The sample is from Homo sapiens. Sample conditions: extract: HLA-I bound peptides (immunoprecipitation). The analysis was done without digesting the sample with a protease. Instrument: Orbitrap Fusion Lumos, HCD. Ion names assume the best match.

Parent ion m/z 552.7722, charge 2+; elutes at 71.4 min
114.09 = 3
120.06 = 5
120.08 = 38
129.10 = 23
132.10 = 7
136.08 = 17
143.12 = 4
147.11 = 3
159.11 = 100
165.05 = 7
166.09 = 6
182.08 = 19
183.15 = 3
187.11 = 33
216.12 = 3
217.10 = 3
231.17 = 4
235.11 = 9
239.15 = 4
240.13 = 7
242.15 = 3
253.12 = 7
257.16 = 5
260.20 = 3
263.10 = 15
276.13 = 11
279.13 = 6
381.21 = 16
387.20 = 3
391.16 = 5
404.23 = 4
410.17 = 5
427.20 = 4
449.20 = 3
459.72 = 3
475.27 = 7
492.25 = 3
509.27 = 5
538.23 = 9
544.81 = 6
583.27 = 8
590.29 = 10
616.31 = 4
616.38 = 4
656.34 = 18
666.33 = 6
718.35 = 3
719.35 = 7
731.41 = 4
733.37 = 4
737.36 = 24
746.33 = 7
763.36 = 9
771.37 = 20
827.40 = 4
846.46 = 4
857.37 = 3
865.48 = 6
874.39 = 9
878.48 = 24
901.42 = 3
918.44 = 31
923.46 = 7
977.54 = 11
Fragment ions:
* 182.08 = y1 +Y
* 253.12 = y2 +A
* 381.21 = y3 +K
* 509.27 = y4 +Q
* 656.34 = y5 +F
* 771.37 = y6 +D
* 918.44 = y7 +F
* 459.72 = y7^2
* 187.11 = b2 +SV
* 449.20 = b4 +FD
* 923.46 = b8
* 235.11 = y2-H2O
* 492.25 = y4-NH3
* 159.11 = a2
* 257.16 = QK internal
* 263.10 = FD internal
* 276.13 = FQ internal
* 391.16 = DFQ internal
* 404.23 = FQK internal
* 410.17 = FDF internal
* 475.27 = FQKA internal
* 538.23 = FDFQ internal
* 120.08 = imm F
* 136.08 = imm Y
Putative peptide: SVFDFQKAY
Posterior probability: 99%
Error: +1.0 ppm
Matched intensity: 60%
Bonds covered: 7 of 8
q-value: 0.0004
Protein: Deoxyribonuclease gamma (DNASE1L3, Q13609)
Position in protein: 253-261
Protein's organism: Homo sapiens
Residues whose order the peaks leave open: S1-V2
Probable co-eluting peptide: KVFDGWILK, 2+, precursor 553.32. Ions: y1 147.11, y2 260.20, y5 616.38, y6 731.41, b6 733.37, y7 878.48, y8 977.54